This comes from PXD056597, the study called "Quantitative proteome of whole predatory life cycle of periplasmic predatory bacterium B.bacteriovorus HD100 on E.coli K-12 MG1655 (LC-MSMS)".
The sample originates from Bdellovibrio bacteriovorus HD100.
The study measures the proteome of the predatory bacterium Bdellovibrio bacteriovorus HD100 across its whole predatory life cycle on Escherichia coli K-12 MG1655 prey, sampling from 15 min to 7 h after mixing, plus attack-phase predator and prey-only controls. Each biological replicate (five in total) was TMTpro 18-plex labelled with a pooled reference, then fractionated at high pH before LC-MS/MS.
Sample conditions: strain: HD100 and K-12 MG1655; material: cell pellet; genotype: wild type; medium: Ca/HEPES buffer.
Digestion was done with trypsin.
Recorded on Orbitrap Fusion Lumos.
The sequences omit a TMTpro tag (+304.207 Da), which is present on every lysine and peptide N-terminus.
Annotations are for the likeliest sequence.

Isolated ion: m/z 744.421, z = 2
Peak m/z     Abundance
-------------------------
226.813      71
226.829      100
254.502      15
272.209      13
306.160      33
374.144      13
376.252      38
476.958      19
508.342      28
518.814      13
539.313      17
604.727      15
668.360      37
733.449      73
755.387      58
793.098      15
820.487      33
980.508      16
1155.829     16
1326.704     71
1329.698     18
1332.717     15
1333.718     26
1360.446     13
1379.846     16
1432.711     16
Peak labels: y2 at 508.342; y4 at 733.449; y5 at 820.487; b1 at 376.252; b2 at 539.313; b3 at 668.360; b4 at 755.387; b6 at 980.508
Proposed peptide: AYESPQGK
Chance of being right: 0.98
Elemental formula: C54[13C]14H108N12[15N]4O20 | Theoretical neutral mass: 1486.8277 Da | Matched intensity: 38% | Source protein: RNA pseudouridine synthase (B9G79_11640, A0A1Z3N9N0)